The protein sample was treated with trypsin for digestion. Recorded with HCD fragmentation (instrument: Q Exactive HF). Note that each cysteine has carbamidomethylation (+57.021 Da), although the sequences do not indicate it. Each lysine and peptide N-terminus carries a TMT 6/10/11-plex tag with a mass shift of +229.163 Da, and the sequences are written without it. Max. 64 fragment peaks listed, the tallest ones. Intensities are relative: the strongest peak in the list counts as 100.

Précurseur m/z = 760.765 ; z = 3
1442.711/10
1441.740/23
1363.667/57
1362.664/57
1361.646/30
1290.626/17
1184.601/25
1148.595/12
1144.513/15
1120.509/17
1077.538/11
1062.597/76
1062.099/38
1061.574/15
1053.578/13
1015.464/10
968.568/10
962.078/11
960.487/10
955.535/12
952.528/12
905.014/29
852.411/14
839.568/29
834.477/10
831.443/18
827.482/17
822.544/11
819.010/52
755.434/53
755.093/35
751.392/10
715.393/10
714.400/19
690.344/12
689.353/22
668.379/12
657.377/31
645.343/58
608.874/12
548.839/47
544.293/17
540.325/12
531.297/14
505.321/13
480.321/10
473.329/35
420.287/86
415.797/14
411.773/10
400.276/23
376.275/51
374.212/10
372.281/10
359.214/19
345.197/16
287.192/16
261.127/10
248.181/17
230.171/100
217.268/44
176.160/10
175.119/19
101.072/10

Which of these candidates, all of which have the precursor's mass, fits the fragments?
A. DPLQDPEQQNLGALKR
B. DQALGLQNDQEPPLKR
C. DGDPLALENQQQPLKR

Select B (DQALGLQNDQEPPLKR). How many b and y ions match? 3 for A, 12 for B and 3 for C.

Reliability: 99%
Fragment ions:
y1 175.119
y5 839.568
y5^2+ 420.287
y7^2+ 548.839
b1 345.197
b3 544.293
b4 657.377
b5 714.400
b6 827.482
b7 955.535
b9 1184.601
b15^2+ 1053.578
y5-NH3 822.544
y5-NH3^2+ 411.773
y7-NH3^2+ 540.325
precursor-NH3^3+ 755.093
imm Q 101.072
cleaved tag 230.171
precursor-NH3^3+ isotope 755.434
Probably mixed in: GICEYYEK, 2+, precursor 760.40. Ions: y1 376.275, b2 400.276, y2 505.321, y3 668.379, b4 689.353, y4 831.443, b5 852.411, y5 960.487, b7 1144.513